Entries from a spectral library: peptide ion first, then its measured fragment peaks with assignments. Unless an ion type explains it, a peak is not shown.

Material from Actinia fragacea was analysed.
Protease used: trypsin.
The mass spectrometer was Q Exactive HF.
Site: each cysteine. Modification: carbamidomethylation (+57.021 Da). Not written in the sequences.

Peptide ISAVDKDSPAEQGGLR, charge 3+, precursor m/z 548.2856
    102.055 36 = imm. E
    131.081 22 = int SA-CO
    143.117 30 = int AV-CO
    159.076 34 = int SA
    171.112 25 = int AV
    173.128 83 = a2
    175.118 56 = y1
    183.112 45 = b2-H2O
    201.122 70 = b2
    244.128 46 = int DK
    254.149 34 = b3-H2O
    288.202 20 = y2
    359.155 19 = int DKD
    402.244 69 = y4
    513.274 17 = y5-NH3
    530.303 77 = y5
    579.296 37 = y11++
    636.810 39 = y12++
    659.343 46 = y6
    686.342 24 = y13++
    721.862 37 = y14++
    722.363 55 = y14++ 13C
    730.378 26 = y7
    756.871 21 = y15-NH3++
    765.378 94 = y15++
    827.432 100 = y8
    914.466 80 = y9
    1029.492 95 = y10
    1272.611 32 = y12
Conf.: secure, 99%

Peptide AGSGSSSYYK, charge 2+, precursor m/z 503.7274
    101.071 45 = a2
    129.066 64 = b2
    129.102 90 = y1-H2O
    130.086 49 = y1-NH3
    136.075 92 = imm. Y
    147.112 80 = y1
    188.103 14 = a3
    198.087 15 = b3-H2O
    216.098 16 = b3
    255.108 19 = b4-H2O
    310.175 59 = y2
    430.692 57 = y8-H2O++
    459.203 70 = y9-H2O++
    473.238 27 = y3
    560.271 40 = y4
    647.299 39 = y5
    734.331 63 = y6
    791.355 100 = y7
    878.386 62 = y8
    935.405 51 = y9
Conf.: secure, 99%

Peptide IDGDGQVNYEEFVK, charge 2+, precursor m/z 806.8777
    120.081 16 = imm. F
    129.102 20 = y1-H2O
    130.086 16 = y1-NH3
    136.075 12 = imm. Y
    147.112 34 = y1
    173.055 14 = int DG
    186.087 19 = int GQ
    201.123 25 = a2
    229.117 41 = b2
    246.180 15 = y2
    278.112 9 = int NY
    286.139 15 = b3
    288.082 12 = int DGD
    345.102 13 = int DGDG
    358.135 9 = int GDGQ
    383.154 8 = b4-H2O
    393.248 29 = y3
    401.165 12 = b4
    522.290 30 = y4
    536.197 10 = int NYEE
    586.242 9 = b6
    651.333 32 = y5
    782.333 9 = b8-NH3
    814.395 35 = y6
    911.409 8 = y7-NH3
    928.437 100 = y7
    1027.504 79 = y8
    1138.536 8 = y9-NH3
    1155.567 10 = y9
    1212.586 40 = y10
    1327.606 10 = y11
    1384.634 31 = y12
    1499.661 29 = y13
Conf.: secure, 99%